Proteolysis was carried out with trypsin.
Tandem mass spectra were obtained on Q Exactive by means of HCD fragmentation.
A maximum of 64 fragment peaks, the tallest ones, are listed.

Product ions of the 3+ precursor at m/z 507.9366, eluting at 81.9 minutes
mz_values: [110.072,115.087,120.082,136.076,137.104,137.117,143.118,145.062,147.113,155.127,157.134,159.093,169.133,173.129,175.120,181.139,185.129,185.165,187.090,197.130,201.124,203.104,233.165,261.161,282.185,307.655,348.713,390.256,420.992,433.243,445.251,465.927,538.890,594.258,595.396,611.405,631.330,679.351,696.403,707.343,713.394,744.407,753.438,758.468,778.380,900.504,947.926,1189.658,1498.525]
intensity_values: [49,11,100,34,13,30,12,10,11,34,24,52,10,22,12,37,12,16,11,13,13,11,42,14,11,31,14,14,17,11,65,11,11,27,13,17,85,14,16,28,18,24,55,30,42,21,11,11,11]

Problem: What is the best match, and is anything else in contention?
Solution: NLHGDGIALWYTR(+6)
Probability correct: 99%
Lower-ranked matches: none close

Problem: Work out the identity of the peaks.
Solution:
181.139: y1
282.185: y2
445.251: y3
631.330: y4
744.407: y5
594.258: b6
707.343: b7
778.380: b8
307.655: y4-NH3^2+
679.351: a7
157.134: internal IA-CO
185.129: internal IA
110.072: H immonium
136.076: Y immonium
159.093: W immonium

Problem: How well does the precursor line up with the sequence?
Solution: The m/z should be 507.9350 in theory, so the error is +3.2 ppm.

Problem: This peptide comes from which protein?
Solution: Vesicular integral-membrane protein VIP36 (LMAN2, Q12907), residues 127 to 139.

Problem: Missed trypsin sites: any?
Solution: It has none.

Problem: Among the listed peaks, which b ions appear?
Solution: b6, b7 and b8.